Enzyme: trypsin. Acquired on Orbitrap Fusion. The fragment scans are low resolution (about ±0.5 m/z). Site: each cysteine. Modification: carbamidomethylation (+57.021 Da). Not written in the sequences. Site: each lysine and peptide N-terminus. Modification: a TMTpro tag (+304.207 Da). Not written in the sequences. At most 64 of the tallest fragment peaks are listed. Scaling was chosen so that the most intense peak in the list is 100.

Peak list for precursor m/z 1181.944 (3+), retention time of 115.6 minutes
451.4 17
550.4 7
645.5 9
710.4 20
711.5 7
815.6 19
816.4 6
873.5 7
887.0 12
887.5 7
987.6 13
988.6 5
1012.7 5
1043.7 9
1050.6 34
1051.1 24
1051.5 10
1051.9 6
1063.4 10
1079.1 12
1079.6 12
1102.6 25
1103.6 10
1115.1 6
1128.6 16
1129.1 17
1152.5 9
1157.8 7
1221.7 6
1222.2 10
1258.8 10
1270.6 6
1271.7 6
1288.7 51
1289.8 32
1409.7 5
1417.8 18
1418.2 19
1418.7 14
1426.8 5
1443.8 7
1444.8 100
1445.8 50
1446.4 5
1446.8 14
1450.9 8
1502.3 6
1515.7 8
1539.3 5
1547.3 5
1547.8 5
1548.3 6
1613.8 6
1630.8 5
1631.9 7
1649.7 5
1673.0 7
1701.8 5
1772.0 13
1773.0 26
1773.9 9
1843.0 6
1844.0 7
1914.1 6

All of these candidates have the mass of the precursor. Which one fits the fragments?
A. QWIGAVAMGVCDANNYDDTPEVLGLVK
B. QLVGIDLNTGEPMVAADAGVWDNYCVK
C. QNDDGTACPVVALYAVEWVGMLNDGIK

B, namely QLVGIDLNTGEPMVAADAGVWDNYCVK. Totals of matched b and y ions: 2 for A, 24 for B and 1 for C.

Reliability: almost certain
Fragment annotation: 451.4 y1, 550.4 y2, 645.5 b3, 710.4 y3, 711.5 y3 iso1, 815.6 b5, 816.4 b5 iso1, 873.5 y4, 887.0 y13++ or b14++, 987.6 y5, 988.6 y5 iso1, 1043.7 b7, 1050.6 y16++ or b18++, 1079.1 b19++, 1102.6 y6, 1103.6 y6 iso1, 1115.1 y17++, 1128.6 b20++, 1157.8 b8, 1221.7 b21++, 1258.8 b9, 1271.7 y7-NH3, 1288.7 y7, 1289.8 y7 iso1, 1417.8 b24++, 1444.8 b11 or y9, 1515.7 y10, 1613.8 y11-NH3, 1630.8 y11, 1673.0 b13, 1701.8 y12, 1772.0 b14, 1773.0 y13, 1773.9 y13 iso1, 1843.0 b15, 1844.0 b15 iso1, 1914.1 b16